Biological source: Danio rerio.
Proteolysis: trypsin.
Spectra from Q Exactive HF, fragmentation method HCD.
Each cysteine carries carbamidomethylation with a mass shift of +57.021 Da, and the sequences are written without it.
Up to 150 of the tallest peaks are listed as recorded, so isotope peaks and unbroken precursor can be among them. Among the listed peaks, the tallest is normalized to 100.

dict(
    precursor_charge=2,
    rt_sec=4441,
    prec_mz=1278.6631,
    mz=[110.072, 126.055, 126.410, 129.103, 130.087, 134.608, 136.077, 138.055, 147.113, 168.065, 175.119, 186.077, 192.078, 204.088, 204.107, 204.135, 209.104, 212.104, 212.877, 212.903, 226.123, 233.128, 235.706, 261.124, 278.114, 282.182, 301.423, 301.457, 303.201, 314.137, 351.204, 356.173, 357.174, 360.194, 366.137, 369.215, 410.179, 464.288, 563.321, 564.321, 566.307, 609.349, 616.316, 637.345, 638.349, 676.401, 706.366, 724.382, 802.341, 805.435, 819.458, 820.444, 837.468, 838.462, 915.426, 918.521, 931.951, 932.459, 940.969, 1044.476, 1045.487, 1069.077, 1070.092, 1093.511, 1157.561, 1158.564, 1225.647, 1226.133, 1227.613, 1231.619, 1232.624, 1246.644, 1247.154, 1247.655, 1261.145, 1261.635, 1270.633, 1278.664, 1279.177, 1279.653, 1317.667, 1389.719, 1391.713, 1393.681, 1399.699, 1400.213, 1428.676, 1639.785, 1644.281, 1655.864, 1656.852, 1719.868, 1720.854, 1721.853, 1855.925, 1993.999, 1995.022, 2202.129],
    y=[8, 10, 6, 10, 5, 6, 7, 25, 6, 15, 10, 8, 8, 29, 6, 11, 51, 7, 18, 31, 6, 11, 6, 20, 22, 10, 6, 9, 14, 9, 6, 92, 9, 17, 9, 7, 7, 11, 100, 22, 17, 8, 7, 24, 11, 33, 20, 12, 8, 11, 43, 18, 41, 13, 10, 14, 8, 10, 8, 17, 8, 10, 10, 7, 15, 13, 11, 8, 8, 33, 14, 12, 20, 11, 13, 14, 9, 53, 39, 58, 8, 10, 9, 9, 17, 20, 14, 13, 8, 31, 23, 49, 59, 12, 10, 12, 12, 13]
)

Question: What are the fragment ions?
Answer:
- y1 +K, 147.11
- y2 +G, 204.14
- y3 +V, 303.20
- y5 +PY, 563.32
- y6 +L, 676.40
- y7 +E, 805.44
- y8 +L, 918.52
- y15, 1719.87
- b2 +AH, 209.10
- b3 +F, 356.17
- b5 +PL, 566.31
- b6 +A, 637.35
- b7 +S, 724.38
- b8 +I, 837.47
- b17(2+), 940.97
- b18 +L, 1994.00
- y1-H2O, 129.10
- y1-NH3, 130.09
- y15-CH4SO, 1655.86
- b7-H2O, 706.37
- b8-H2O, 819.46
- b13-H2O, 1393.68
- b17-H2O(2+), 931.95
- b17-NH3(2+), 932.46
- a6, 609.35
- precursor(2+), 1278.66
- internal PY-CO, 233.13
- internal PY, 261.12
- internal PLA, 282.18
- internal PYV, 360.19
- internal PLAS, 369.22
- imm H, 110.07
- imm Y, 136.08
- b3+i, 357.17
- y5+i, 564.32
- b6+i, 638.35

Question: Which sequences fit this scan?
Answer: AHFPLASIPEM[+15.9949]NSQVLELPYVGK
Assignment confidence: 0.99
Competing matches: none in contention

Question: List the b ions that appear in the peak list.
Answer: b2, b3, b5, b6, b7, b8, b17 and b18.

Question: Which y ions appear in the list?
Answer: y1, y2, y3, y5, y6, y7, y8 and y15.

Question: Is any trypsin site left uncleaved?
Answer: No, none.